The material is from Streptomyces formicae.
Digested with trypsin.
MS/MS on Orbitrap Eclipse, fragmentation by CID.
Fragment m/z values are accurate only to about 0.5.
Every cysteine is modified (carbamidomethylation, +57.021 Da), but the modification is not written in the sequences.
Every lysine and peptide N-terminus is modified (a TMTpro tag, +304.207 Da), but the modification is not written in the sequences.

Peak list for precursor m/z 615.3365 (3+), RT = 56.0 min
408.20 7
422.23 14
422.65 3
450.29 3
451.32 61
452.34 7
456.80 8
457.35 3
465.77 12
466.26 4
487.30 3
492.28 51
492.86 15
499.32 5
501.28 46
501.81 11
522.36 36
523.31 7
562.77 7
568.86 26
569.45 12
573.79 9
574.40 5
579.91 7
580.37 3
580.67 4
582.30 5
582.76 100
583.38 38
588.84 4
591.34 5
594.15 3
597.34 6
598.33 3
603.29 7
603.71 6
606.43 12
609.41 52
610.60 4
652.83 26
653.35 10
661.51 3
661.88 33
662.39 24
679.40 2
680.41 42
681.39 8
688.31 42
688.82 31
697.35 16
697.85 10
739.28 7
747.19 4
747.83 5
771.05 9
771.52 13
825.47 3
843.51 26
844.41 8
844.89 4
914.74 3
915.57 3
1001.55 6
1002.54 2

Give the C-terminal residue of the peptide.
Lysine, symbol K.

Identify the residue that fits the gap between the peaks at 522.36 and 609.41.
The two peaks differ by 87.05; this matches serine (S), residue mass 87.03.

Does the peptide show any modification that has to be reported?
No.

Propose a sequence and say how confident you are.
GHTGWSAYASAK
Conf.: secure, 99%

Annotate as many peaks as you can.
422.23 b5 2+ or y5 2+ | 451.32 y1 | 452.34 y1 M+1 | 456.80 b6-H2O 2+ | 465.77 b6 2+ | 492.28 b7-H2O 2+ or y7-H2O 2+ | 499.32 b2 | 501.28 y7 2+ or b7 2+ | 522.36 y2 | 523.31 y2 M+1 | 573.79 b8-H2O 2+ | 582.30 b3-H2O | 582.76 b8 2+ | 609.41 y3 | 610.60 y3 M+1 | 652.83 b10-H2O 2+ | 661.88 b10 2+ | 680.41 y4 | 681.39 y4 M+1 | 688.31 b11-H2O 2+ | 697.35 b11 2+ | 843.51 y5 | 844.41 y5 M+1

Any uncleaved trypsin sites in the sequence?
None present.